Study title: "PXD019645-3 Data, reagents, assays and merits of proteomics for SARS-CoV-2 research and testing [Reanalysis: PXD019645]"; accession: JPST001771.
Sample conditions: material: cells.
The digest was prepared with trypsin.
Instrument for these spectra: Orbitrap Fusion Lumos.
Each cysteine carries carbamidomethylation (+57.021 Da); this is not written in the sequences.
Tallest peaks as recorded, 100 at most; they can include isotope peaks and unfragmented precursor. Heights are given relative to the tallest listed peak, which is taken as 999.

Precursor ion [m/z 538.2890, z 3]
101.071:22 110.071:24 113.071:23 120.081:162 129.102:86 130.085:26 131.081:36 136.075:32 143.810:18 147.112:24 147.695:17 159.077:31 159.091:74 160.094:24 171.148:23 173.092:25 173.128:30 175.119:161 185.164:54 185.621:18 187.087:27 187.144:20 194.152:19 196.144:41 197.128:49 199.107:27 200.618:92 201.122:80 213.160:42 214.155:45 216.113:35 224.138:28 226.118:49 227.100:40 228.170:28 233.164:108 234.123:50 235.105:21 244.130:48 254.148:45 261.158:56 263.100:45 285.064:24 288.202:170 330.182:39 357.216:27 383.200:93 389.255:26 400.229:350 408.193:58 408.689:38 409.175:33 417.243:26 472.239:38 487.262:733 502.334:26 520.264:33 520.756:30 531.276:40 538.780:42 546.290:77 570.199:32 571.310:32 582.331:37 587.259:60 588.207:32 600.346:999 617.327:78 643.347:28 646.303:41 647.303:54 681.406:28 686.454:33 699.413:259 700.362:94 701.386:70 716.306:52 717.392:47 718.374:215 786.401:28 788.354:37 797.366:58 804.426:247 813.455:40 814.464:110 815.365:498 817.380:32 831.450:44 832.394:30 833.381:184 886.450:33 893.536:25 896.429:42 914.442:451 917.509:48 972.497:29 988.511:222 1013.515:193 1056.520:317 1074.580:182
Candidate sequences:
  VKEDDLDVVLSPQR (prob. 0.99)
Mods: none
Elemental formula: C69H117N19O25
Calculated monoisotopic mass: 1611.8468 Da
Matched intensity: 53%
Backbone bonds with an ion: 11 of 13
Observed mass: 1611.845 Da
Interpreted peaks: 101.071 immonium Q | 173.128 internal-LS-CO | 175.119 y1 | 185.164 internal-VL-CO | 200.618 y3²⁺ | 201.122 internal-LS | 213.160 internal-VL | 226.118 internal-PQ | 228.170 b2 | 244.130 y4²⁺ | 357.216 b3 | 383.200 y3-NH3 | 400.229 y3 | 408.193 b7²⁺ | 472.239 b4 | 487.262 y4 | 571.310 y10²⁺ | 582.331 y5-H2O | 587.259 b5 | 600.346 y5 | 681.406 y6-H2O | 699.413 y6 | 700.362 b6 | 797.366 b7-H2O | 815.365 b7 | 886.450 a8 | 896.429 b8-H2O | 914.442 b8 | 1013.515 b9